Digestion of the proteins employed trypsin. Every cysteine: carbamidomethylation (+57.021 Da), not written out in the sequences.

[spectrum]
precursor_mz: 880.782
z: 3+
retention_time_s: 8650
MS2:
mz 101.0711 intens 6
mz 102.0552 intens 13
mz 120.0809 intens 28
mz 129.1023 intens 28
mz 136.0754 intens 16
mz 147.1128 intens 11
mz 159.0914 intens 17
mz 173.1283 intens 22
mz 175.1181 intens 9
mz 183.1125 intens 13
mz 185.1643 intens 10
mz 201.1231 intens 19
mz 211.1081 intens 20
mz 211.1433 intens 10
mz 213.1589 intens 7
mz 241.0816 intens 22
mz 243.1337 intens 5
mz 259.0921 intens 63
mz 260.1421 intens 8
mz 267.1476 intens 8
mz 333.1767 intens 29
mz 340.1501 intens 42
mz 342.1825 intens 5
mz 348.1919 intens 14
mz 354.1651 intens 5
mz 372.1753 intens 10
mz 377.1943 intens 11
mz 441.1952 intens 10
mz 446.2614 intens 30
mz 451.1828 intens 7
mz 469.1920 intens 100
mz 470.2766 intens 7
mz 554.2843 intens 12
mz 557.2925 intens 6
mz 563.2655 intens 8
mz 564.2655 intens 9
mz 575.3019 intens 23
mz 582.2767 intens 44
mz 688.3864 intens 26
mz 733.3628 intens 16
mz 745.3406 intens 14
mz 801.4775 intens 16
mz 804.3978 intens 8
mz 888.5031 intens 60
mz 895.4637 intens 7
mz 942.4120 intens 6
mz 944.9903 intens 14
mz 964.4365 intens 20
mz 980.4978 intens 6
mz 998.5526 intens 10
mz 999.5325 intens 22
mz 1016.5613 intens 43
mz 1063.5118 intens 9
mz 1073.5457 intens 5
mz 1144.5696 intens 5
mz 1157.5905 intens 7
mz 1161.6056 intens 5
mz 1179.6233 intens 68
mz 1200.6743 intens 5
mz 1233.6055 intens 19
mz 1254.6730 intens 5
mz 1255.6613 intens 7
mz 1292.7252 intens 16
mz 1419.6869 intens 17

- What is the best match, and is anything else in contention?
  TVFFWAPIMKWGLVCAGLADMAR, secure

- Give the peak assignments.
  - 120.08: imm(F)
- 159.09: imm(W)
- 173.13: a2
- 175.12: y1
- 183.11: b2-H2O
- 201.12: b2
- 342.18: internal PIM
- 348.19: b3
- 377.19: y3
- 470.28: internal PIMK
- 563.27: y5
- 733.36: y7
- 804.40: y8
- 944.99: y17^2+
- 964.44: y9
- 980.50: y18^2+
- 1063.51: y10
- 1073.55: y19^2+
- 1233.61: y12
- 1419.69: y13

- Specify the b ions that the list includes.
  b2 and b3.

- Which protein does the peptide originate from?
  Mitochondrial pyruvate carrier 2 (Mpc2, Q9D023), residues 40 to 62.

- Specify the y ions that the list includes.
  y1, y3, y5, y7, y8, y9, y10, y12, y13, y17, y18 and y19.

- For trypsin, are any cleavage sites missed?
  The chain stayed uncut after K10, which makes 1.